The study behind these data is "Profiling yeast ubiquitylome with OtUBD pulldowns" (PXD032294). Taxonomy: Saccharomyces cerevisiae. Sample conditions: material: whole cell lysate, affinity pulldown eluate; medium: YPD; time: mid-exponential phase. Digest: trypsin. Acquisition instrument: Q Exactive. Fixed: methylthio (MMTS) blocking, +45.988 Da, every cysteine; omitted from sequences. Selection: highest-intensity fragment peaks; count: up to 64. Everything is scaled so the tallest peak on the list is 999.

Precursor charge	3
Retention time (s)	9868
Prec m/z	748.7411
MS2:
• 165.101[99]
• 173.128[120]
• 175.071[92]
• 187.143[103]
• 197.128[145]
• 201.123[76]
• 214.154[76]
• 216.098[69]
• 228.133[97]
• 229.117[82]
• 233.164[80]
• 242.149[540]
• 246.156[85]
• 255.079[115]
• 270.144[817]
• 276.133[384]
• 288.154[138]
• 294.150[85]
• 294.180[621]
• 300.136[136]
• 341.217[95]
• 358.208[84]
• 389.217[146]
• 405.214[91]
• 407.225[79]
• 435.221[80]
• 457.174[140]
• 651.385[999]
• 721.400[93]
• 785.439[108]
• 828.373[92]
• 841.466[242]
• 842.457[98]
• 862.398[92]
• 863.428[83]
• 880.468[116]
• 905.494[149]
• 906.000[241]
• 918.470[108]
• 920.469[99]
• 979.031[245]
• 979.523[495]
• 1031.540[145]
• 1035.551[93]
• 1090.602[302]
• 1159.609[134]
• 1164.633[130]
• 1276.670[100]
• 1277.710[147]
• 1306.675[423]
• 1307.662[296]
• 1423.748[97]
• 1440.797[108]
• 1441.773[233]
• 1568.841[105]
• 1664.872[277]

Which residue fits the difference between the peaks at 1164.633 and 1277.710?
Taking the difference yields 113.077, in agreement with leucine or isoleucine (L/I), residue mass 113.084.

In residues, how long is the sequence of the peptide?
18 residues in total.

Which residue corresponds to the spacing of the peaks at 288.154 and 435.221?
The interval measures 147.067 and matches phenylalanine (F), residue mass 147.068.

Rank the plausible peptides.
SSIFQIQYLIERDPFLFK
Assignment confidence: near certain, 99%

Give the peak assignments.
294.180 [y(2)], 651.385 [y(5)], 1164.633 [y(9)], 1277.710 [y(10)], 1568.841 [y(12)], 841.466 [y(13)^2+], 905.494 [y(14)^2+], 979.031 [y(15)^2+], 175.071 [b(2)], 288.154 [b(3)], 435.221 [b(4)], 1423.748 [y(11)-NH3], 270.144 [b(3)-H2O], 407.225 [a(4)], 173.128 [internal SI-CO], 201.123 [internal SI], 214.154 [internal QI-CO], 242.149 [internal QI], 276.133 [internal FQ], 358.208 [internal PFL], 389.217 [internal IFQ], 405.214 [internal IQY], 906.000 [y(14)^2+ isotope]

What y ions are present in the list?
y2, y5, y9, y10, y12, y13, y14 and y15.

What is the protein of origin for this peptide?
Chromatin structure-remodeling complex protein RSC3 (RSC3, Q06639), residues 299 to 316.